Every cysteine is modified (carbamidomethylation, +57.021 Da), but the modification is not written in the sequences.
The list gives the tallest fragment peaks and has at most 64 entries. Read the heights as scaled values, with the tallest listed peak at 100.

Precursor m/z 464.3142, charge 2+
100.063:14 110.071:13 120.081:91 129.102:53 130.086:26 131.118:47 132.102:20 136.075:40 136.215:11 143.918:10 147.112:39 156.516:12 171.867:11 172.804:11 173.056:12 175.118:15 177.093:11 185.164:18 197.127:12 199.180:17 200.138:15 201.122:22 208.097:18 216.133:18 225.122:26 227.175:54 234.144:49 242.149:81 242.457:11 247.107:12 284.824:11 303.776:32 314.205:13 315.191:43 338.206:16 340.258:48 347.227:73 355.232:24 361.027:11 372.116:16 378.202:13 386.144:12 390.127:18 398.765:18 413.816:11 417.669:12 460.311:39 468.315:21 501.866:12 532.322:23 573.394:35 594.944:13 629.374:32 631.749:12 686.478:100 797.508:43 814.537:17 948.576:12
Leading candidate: IQLLIISK (prob. 99%)
Modified residues: none; Molecular formula: C44H82N10O11; Calculated mass: 926.6165 Da; Mass error: -2.8 ppm; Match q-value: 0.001; Specificity: one end was not made by the enzyme
Peaks accounted for: [(686.478, "y6"), (242.149, "b2"), (347.227, "y3"), (227.175, "internal LL"), (129.102, "y1-H2O"), (234.144, "y2"), (340.258, "internal LLI"), (797.508, "y7-NH3"), (147.112, "y1"), (460.311, "y4"), (573.394, "y5"), (225.122, "b2-NH3"), (130.086, "y1-NH3"), (355.232, "b3"), (201.122, "internal IS"), (468.315, "b4"), (398.765, "y7-H2O++"), (216.133, "y2-H2O"), (814.537, "y7"), (199.180, "internal LL-CO"), (338.206, "b3-NH3"), (314.205, "internal IIS")]

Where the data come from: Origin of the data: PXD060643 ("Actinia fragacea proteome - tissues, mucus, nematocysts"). Sample from Actinia fragacea. The sample: extract: SDT buffer protein extract, trypsin digest. The digest was prepared with trypsin. These are HCD spectra acquired on Q Exactive HF.